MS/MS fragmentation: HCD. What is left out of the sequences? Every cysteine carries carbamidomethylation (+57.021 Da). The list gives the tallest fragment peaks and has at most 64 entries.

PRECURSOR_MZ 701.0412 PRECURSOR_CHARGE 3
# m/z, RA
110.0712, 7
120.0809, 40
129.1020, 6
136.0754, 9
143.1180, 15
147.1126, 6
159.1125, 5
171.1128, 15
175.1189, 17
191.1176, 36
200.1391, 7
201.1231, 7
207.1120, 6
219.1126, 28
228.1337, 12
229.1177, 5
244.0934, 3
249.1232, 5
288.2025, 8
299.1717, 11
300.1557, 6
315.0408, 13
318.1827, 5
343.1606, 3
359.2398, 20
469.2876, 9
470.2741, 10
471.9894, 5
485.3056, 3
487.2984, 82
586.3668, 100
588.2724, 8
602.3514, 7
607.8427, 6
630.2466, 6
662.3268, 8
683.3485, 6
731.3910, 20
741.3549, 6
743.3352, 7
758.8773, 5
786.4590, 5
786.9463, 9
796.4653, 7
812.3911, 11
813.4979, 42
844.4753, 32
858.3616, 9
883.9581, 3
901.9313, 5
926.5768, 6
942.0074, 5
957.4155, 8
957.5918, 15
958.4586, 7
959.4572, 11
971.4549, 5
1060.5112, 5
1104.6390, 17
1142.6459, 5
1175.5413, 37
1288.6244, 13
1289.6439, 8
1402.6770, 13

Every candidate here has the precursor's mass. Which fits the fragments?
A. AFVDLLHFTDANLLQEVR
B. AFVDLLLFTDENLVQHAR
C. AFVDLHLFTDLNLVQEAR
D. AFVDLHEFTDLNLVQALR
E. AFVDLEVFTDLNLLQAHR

Candidate D, AFVDLHEFTDLNLVQALR.

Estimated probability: 0.99
Peak labels: 586.37 = y5; 487.30 = y4; 813.50 = y7; 120.08 = imm. F; 1175.54 = b10; 191.12 = a2; 219.11 = b2; 359.24 = y3; 175.12 = y1; 1288.62 = b11; 1402.68 = b12; 228.13 = int(LN); 812.39 = b7; 959.46 = b8; 299.17 = int(VQA); 470.27 = y4-NH3; 469.29 = y4-H2O; 588.27 = b10^2; 288.20 = y2; 201.12 = int(DL-CO); 110.07 = imm. H; 200.14 = int(LN-CO); 796.47 = y7-NH3; 683.35 = b6; 926.58 = y8; 1060.51 = b9; 942.01 = y16^2; 318.18 = b3; 229.12 = int(DL); 1142.65 = y10; 249.12 = int(FT); 343.16 = int(DLN); 883.96 = y15-NH3^2